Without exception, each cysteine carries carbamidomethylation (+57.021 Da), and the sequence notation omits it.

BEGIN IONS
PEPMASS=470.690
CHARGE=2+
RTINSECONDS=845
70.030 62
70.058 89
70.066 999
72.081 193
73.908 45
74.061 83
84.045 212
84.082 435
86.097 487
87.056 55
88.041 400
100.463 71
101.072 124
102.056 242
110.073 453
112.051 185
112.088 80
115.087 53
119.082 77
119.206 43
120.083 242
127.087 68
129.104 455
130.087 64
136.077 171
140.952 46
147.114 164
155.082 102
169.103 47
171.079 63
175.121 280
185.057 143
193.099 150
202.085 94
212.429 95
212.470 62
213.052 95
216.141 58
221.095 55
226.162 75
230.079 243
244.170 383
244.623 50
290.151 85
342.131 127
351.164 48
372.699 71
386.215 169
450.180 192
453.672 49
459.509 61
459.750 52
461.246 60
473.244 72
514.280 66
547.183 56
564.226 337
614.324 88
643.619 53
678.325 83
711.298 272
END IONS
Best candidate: DNFNCDR - 99%
Modifications: only the fixed ones; Intensity explained: 25%; Backbone bonds with an ion: 5 of 6; From protein: Integrin beta-1 (ITGB1, P05556); Protein positions: 556-562; Taxon: Homo sapiens; Measured neutral mass: 939.365 Da; Cleavage: one end was not made by the enzyme; Order taken from the database: D1-N2
Fragment annotation:
Imm-N	87.056
a1	88.041
Imm-R-NH3	112.088
Imm-F	120.083
y1	175.121
a2	202.085
b2-NH3	213.052
b2	230.079
y2	290.151
y3	450.180
y4	564.226
y5	711.298

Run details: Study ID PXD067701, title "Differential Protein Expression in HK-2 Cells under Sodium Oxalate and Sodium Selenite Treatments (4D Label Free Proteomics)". The origin of the sample is Homo sapiens. Experimental condition: strain: HK-2; material: cells. The proteins were cleaved with trypsin. Measured on Q Exactive (HCD).